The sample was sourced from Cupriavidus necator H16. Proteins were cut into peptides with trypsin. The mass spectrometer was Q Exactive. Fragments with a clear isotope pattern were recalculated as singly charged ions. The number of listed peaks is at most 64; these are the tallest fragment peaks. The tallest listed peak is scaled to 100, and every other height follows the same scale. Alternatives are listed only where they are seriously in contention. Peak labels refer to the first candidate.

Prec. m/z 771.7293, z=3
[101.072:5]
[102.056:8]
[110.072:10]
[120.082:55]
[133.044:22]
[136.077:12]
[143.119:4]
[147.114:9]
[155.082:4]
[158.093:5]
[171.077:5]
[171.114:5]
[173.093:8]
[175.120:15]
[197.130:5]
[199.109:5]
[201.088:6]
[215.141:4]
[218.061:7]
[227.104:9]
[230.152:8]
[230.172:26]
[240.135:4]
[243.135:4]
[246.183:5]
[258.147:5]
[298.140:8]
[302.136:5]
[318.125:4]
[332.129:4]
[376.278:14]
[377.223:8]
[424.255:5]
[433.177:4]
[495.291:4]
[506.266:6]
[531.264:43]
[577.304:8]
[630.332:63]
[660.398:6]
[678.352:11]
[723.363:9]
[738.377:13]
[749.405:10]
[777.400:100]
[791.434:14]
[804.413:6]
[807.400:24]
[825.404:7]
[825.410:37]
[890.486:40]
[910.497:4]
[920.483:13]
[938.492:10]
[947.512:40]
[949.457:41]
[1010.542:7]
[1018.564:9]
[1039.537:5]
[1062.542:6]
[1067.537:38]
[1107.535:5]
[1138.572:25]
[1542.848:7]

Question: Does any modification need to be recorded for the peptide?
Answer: Yes, the peptide carries a TMT 6/10/11-plex tag on the N-terminus, carbamidomethylation on H1 and carbamidomethylation on C18.

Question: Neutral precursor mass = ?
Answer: Multiplying (m/z − 1.00728) by 3 gives a neutral mass of 2312.166 Da.

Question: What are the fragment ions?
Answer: 175.120 y1, 723.363 y6, 949.457 y8, 1062.542 y9, 424.255 b1, 495.291 b2, 738.377 b5, 825.404 b6, 938.492 b7, 1067.537 b8, 1138.572 b9, 158.093 y1-NH3, 318.125 y2-NH3, 807.400 b6-H2O, 920.483 b7-H2O, 910.497 a7, 1039.537 a8, 298.140 internal-PEA, 102.056 Imm-E, 110.072 Imm-H, 120.082 Imm-F, 133.044 Imm-C(cam), 230.172 tag ion

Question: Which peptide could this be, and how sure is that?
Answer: (tmt)-H(cam)AGGESLEALLPEAFAVC(cam)R
P(correct): 0.90